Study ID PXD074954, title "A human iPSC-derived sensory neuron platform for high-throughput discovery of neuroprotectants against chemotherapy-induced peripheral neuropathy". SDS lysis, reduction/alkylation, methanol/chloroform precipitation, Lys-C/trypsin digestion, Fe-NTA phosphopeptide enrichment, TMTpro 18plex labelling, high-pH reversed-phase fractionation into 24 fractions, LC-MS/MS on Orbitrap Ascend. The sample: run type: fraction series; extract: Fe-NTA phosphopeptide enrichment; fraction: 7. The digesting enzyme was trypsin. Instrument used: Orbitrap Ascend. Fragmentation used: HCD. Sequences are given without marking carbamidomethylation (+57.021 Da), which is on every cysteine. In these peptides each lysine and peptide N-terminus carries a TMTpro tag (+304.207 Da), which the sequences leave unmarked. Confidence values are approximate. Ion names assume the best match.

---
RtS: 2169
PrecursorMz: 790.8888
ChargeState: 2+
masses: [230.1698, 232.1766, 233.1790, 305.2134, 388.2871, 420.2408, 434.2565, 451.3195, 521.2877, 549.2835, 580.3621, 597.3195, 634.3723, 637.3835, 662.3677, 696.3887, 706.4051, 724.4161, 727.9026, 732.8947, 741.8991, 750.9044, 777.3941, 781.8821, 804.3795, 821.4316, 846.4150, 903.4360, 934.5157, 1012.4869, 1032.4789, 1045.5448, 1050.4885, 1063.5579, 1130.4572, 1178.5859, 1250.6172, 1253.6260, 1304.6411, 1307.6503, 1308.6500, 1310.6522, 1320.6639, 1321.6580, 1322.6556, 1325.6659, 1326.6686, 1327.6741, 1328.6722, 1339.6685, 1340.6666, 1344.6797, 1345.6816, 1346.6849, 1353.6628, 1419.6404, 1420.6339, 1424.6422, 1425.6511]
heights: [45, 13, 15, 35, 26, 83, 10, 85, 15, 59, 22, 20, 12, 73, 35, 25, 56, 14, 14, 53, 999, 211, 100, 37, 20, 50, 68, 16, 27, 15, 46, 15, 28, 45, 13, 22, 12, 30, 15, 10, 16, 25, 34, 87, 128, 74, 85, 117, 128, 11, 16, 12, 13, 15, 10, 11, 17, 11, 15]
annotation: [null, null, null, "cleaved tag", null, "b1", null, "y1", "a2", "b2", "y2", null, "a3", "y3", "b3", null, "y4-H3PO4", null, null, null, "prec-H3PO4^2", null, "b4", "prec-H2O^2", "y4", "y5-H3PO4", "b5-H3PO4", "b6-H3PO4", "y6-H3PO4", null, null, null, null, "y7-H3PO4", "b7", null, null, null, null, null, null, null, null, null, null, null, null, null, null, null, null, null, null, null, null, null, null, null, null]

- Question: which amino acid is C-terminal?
  The residue is lysine (K).

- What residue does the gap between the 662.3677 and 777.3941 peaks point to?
  The distance between the peaks is 115.0264, which fits the residue mass of aspartate (D), 115.0269.

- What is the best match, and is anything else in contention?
  DELDS[Phospho]GEK
Confidence in the match: 0.99

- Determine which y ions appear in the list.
  y1, y2, y3 and y4.